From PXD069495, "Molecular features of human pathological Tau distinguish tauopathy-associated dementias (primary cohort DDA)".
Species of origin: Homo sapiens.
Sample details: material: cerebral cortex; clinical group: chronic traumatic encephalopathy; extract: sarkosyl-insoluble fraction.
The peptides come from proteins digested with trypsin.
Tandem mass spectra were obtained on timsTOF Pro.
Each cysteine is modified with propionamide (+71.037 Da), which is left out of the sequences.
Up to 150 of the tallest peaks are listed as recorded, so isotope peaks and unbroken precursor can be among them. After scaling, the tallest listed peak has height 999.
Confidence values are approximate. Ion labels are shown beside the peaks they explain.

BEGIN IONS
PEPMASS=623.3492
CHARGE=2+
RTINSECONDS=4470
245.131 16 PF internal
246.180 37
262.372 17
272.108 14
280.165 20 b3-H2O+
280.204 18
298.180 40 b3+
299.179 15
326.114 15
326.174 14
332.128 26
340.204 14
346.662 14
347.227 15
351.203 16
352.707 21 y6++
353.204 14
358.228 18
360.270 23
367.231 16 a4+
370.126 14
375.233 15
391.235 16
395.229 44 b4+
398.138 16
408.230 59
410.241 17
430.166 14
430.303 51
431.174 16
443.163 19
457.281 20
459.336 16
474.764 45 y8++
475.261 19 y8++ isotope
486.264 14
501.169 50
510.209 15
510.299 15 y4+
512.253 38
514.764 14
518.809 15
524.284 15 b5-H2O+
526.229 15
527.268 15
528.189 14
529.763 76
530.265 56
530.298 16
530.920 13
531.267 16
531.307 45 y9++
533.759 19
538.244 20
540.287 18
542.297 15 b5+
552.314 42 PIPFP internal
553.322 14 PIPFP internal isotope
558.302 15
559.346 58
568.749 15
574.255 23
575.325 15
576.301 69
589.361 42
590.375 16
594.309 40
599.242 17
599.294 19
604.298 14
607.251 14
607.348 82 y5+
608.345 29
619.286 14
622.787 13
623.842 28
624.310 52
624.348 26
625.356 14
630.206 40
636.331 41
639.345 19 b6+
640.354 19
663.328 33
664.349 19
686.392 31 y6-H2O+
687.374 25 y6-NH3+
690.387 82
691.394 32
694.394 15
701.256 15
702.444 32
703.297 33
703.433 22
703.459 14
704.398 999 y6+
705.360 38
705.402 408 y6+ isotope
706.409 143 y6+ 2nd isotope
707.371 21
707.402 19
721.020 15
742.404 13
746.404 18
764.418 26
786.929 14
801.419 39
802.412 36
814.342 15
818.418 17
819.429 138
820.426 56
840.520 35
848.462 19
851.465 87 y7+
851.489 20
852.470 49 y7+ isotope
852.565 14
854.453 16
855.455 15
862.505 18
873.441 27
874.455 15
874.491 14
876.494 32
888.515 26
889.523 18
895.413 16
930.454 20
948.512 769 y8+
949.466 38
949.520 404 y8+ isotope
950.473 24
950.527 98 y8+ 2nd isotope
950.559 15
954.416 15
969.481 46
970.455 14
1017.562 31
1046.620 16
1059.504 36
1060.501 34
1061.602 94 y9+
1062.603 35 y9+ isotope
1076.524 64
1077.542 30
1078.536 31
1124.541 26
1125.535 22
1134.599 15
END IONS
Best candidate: SPIPFPPLSYK (almost certain)
Modified residues: none | Elemental formula: C62H92N12O15 | Theoretical neutral mass: 1244.6805 Da | Matched intensity: 54% | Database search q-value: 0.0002 | Protein: Pre-mRNA-processing-splicing factor 8 (PRPF8, Q6P2Q9) | Taxon: Homo sapiens | Measured neutral mass: 1244.684 Da | Specificity: one end was not made by the enzyme | Order not fixed by the main ion series: S1-P2, L8-K11